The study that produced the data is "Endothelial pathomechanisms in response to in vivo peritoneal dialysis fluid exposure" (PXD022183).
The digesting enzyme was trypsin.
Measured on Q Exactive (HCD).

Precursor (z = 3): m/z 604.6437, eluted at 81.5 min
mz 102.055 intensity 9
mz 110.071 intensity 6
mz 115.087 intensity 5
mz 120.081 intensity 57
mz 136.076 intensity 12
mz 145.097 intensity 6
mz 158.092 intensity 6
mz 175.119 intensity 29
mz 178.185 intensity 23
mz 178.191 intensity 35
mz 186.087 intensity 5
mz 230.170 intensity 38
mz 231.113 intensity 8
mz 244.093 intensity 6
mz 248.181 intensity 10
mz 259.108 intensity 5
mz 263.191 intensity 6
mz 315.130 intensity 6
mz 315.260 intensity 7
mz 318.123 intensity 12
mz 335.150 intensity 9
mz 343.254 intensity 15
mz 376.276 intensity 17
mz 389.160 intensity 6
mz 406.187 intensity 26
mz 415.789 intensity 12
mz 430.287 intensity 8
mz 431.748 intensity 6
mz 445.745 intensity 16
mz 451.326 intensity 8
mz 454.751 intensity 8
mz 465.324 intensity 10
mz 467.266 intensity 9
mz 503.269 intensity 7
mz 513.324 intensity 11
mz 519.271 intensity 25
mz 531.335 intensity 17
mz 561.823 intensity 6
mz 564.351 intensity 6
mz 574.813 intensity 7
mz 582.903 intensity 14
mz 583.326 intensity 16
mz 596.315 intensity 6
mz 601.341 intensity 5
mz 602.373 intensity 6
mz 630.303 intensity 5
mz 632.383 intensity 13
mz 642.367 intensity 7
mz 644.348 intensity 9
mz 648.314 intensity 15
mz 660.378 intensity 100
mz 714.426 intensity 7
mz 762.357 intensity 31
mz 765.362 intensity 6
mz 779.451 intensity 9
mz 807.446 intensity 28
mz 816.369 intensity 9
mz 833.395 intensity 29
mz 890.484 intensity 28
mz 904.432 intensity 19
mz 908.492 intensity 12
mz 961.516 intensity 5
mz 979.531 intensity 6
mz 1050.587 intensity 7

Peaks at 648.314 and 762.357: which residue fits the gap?
Taking the difference yields 114.043, in agreement with asparagine (N), residue mass 114.043.

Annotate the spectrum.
{"y(1) +R": 175.119, "y(2) +C[Carbamidomethyl]": 335.150, "y(3) +A": 406.187, "y(4) +L": 519.271, "y(5) +E": 648.314, "y(6) +N": 762.357, "y(7) +A": 833.395, "y(8) +A": 904.432, "b(1) +[TMT6plex]-L": 343.254, "b(2) +S": 430.287, "b(3) +T": 531.335, "b(4) +Q[Deamidated]": 660.378, "b(5) +F": 807.446, "b(6) +T": 908.492, "b(7) +A": 979.531, "y(1)-NH3": 158.092, "y(2)-NH3": 318.123, "y(3)-NH3": 389.160, "y(5)-H2O": 630.303, "y(7)-NH3": 816.369, "b(3)-H2O": 513.324, "b(4)-H2O": 642.367, "b(6)-H2O": 890.484, "b(7)-H2O": 961.516, "a(1)": 315.260, "a(4)": 632.383, "a(5)": 779.451, "AN internal": 186.087, "NE internal": 244.093, "ANE internal": 315.130, "imm. E": 102.055, "imm. F": 120.081, "whole tag": 230.170}

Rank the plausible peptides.
[TMT6plex]-LSTQ[Deamidated]FTAANELAC[Carbamidomethyl]R [99%]

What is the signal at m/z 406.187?
m/z 406.187 is identified as y(3), representing the last 3 residues (ACR), charge 1+.

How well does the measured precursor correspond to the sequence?
The theoretical m/z is 604.6435, which gives an error of +0.3 ppm.